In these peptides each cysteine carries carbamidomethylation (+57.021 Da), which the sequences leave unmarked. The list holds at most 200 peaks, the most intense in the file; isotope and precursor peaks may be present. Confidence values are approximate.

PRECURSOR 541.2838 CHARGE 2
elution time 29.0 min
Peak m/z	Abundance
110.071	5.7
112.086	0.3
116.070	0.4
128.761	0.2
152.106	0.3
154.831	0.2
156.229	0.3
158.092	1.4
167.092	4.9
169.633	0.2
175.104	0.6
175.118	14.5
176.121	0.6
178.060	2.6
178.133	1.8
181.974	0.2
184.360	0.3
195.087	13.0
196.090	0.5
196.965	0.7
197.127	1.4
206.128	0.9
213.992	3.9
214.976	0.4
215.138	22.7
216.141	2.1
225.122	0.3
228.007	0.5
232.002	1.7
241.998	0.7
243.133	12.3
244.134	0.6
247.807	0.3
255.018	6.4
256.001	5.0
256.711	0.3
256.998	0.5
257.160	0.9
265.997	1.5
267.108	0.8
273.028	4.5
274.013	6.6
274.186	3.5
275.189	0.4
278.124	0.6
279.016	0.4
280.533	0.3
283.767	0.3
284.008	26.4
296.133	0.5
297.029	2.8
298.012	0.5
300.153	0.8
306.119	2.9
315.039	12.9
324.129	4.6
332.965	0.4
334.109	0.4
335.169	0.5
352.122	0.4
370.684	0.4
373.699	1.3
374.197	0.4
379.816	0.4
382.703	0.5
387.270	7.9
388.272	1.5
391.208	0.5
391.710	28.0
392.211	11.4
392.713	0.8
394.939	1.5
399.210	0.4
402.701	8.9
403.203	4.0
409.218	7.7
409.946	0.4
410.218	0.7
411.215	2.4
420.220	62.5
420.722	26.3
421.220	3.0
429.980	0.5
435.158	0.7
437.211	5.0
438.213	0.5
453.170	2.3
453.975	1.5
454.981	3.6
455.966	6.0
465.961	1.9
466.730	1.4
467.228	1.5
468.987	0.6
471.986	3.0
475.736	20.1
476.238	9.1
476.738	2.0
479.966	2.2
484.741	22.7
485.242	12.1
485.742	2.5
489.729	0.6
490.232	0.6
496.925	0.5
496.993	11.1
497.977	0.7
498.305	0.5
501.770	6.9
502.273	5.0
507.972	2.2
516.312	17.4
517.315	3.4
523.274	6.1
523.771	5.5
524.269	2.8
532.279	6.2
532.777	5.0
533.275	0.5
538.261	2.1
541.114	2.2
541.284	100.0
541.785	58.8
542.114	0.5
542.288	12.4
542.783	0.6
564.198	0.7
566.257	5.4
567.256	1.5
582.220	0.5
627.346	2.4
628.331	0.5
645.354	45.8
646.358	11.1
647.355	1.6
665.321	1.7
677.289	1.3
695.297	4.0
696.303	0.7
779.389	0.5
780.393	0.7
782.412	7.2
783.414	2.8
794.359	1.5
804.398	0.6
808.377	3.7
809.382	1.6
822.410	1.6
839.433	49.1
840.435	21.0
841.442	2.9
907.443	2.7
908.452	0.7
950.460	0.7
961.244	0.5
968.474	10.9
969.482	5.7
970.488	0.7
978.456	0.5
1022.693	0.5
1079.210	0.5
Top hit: LEGHEELVR
Probability: 99%
Theoretical neutral mass: 1080.5564 Da
Bonds covered: 8 of 8
Precursor neutral mass: 1080.553 Da
Stretches of unproven order: none
Labelled peaks:
175.118,y1
274.186,y2
387.270,y3
516.312,y4
645.354,y5
782.412,y6
391.710,y6 2+
839.433,y7
420.220,y7 2+
968.474,y8
484.741,y8 2+
243.133,b2
300.153,b3
437.211,b4
566.257,b5
695.297,b6
808.377,b7
907.443,b8
158.092,y1-NH3
257.160,y2-NH3
498.305,y4-H2O
627.346,y5-H2O
628.331,y5-NH3
382.703,y6-H2O 2+
822.410,y7-NH3
411.215,y7-H2O 2+
950.460,y8-H2O
475.736,y8-H2O 2+
225.122,b2-H2O
677.289,b6-H2O
215.138,a2
409.218,a4
538.261,a5
532.279,precursor-H2O 2+
541.284,precursor 2+
167.092,internal GH-CO
195.087,internal GH
267.108,internal HE
306.119,internal EGH-H2O
324.129,internal EGH
453.170,internal EGHE
110.071,imm. H
112.086,imm. R-NH3
176.121,y1 13C
196.090,internal GH 13C
216.141,a2 13C
244.134,b2 13C
275.189,y2 13C
388.272,y3 13C
392.211,y6 2+ 13C
392.713,y6 2+ 13C2
410.218,a4 13C
420.722,y7 2+ 13C
421.220,y7 2+ 13C2
438.213,b4 13C
476.238,y8-H2O 2+ 13C
476.738,y8-H2O 2+ 13C2
485.242,y8 2+ 13C
485.742,y8 2+ 13C2
517.315,y4 13C
532.777,precursor-H2O 2+ 13C
533.275,precursor-H2O 2+ 13C2
541.785,precursor 2+ 13C
542.288,precursor 2+ 13C2
567.256,b5 13C
646.358,y5 13C
647.355,y5 13C2
696.303,b6 13C
783.414,y6 13C
809.382,b7 13C
840.435,y7 13C
841.442,y7 13C2
908.452,b8 13C
969.482,y8 13C
970.488,y8 13C2

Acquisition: The origin of the sample is Homo sapiens. Ions fragmented via HCD.